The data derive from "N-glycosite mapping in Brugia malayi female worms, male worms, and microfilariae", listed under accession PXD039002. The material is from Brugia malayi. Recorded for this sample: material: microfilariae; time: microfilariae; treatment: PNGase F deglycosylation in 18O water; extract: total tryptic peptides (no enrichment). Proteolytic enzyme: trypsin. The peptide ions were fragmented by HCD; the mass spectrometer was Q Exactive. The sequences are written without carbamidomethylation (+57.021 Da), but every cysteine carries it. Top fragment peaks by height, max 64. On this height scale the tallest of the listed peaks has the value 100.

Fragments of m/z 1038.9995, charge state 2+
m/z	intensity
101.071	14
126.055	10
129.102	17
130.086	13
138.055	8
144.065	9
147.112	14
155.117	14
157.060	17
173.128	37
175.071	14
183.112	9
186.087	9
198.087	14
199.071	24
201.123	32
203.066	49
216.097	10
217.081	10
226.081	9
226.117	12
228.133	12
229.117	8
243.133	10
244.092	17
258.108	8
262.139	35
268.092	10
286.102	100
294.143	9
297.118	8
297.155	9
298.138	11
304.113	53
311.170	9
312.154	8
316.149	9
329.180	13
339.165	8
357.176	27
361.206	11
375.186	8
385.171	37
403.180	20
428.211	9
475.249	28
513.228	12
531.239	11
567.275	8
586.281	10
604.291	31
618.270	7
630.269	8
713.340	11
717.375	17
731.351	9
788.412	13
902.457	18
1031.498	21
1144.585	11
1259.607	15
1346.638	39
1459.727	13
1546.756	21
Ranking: {"SDTVQSLSDLENAIENVDK": "very high, 99%"}
Error: -0.7 ppm
Bond coverage: 17 of 18
Measured neutral mass: 2075.984 Da
Specificity: one end was not made by the enzyme
Peak identities: 147.112 (y1); 262.139 (y2); 361.206 (y3); 475.249 (y4); 604.291 (y5); 717.375 (y6); 788.412 (y7); 902.457 (y8); 1031.498 (y9); 1144.585 (y10); 1259.607 (y11); 1346.638 (y12); 1459.727 (y13); 1546.756 (y14); 203.066 (b2); 304.113 (b3); 403.180 (b4); 531.239 (b5); 618.270 (b6); 731.351 (b7); 129.102 (y1-H2O); 130.086 (y1-NH3); 586.281 (y5-H2O); 286.102 (b3-H2O); 385.171 (b4-H2O); 513.228 (b5-H2O); 713.340 (b7-H2O); 175.071 (a2); 375.186 (a4); 173.128 (internal TV-CO); 183.112 (internal TV-H2O); 186.087 (internal NA); 198.087 (internal QS-H2O); 199.071 (internal DT-H2O); 201.123 (internal TV); 216.097 (internal QS); 217.081 (internal DT); 226.081 (internal EN-H2O); 228.133 (internal VQ); 229.117 (internal DL); 243.133 (internal LE); 244.092 (internal EN); 298.138 (internal DTV-H2O); 311.170 (internal TVQ-H2O); 316.149 (internal DTV); 329.180 (internal TVQ); 339.165 (internal LEN-H2O); 357.176 (internal LEN); 428.211 (internal LENA); 101.071 (immonium Q)